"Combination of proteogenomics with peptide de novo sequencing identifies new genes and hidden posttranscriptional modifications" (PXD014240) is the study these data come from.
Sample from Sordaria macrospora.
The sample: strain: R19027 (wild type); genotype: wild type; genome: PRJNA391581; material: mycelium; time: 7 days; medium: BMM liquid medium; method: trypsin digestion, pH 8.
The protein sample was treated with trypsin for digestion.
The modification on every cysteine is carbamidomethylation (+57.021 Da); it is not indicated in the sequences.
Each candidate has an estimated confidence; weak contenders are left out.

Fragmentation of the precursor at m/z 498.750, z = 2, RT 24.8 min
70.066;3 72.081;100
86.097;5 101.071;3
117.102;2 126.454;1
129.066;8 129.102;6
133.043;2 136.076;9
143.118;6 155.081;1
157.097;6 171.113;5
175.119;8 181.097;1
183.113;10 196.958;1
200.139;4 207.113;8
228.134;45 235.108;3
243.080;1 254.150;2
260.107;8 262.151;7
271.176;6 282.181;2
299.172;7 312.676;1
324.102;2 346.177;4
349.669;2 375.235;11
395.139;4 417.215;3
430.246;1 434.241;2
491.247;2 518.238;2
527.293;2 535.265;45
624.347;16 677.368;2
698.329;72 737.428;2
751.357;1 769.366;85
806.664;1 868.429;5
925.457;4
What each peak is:
y1 +R	175.12
y2 +S	262.15
y3 +L	375.24
y4 +C	535.27
y5 +Y	698.33
y5^2+	349.67
y6 +A	769.37
y7 +V	868.43
y8 +G	925.46
b2 +AG	129.07
b3 +V	228.13
b4 +A	299.17
y4-NH3	518.24
y6-H2O	751.36
a2	101.07
a3	200.14
a4	271.18
internal-GV-CO	129.10
internal-VA-CO	143.12
internal-GV	157.10
internal-VA	171.11
internal-AY-CO	207.11
internal-AY	235.11
internal-YC	324.10
internal-AYC	395.14
immonium V	72.08
immonium L/I	86.10
immonium C(cam)	133.04
immonium Y	136.08
What it could be:
1. AGVAYCLSR 99%
Modifications: only the fixed ones
Elemental formula: C42H69N13O13S
Monoisotopic mass: 995.4859 Da
Share of listed intensity explained: 87%
Backbone bonds with an ion: 8 of 8
Protein: ATP-dependent 6-phosphofructokinase (SMACR_01314, A0A8S8ZWE2)
Residues: 475-483
Protein's organism: Sordaria macrospora
Observed mass: 995.485 Da
Order taken from the database: none